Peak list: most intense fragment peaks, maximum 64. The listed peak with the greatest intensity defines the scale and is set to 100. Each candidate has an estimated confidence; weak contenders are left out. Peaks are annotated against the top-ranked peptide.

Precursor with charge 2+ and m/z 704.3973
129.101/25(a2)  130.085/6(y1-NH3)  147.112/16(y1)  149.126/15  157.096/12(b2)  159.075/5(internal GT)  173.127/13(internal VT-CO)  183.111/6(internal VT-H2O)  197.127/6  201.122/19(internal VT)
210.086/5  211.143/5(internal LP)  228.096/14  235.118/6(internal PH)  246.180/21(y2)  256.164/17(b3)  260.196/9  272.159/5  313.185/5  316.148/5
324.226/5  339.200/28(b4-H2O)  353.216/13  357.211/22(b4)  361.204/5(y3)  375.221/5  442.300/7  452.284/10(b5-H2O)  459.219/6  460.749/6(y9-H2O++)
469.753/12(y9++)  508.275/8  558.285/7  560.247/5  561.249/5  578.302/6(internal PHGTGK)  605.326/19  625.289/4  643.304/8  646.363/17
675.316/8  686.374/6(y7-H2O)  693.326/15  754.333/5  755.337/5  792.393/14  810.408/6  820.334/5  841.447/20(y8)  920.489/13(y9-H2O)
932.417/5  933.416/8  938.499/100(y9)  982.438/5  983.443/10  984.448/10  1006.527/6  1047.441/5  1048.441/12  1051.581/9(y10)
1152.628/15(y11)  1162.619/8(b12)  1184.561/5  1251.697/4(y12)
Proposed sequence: GVVTLPHGTGKDVK 0.99
Mods: none; Mass error: -5.8 ppm; Share of listed intensity explained: 59%; Backbone bonds with an ion: 8 of 13; Taxon: Flavobacterium johnsoniae

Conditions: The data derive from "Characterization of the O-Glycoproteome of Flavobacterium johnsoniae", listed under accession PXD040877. This sample is of Flavobacterium johnsoniae UW101 origin. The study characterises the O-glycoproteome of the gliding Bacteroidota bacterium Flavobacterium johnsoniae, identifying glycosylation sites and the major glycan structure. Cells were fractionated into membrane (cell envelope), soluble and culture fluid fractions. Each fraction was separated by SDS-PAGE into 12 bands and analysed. Sample details: strain: UW101; material: soluble fraction; extract: SDS-PAGE gel bands, trypsin digest. Digested with trypsin. The peptides were measured on Orbitrap Fusion Lumos.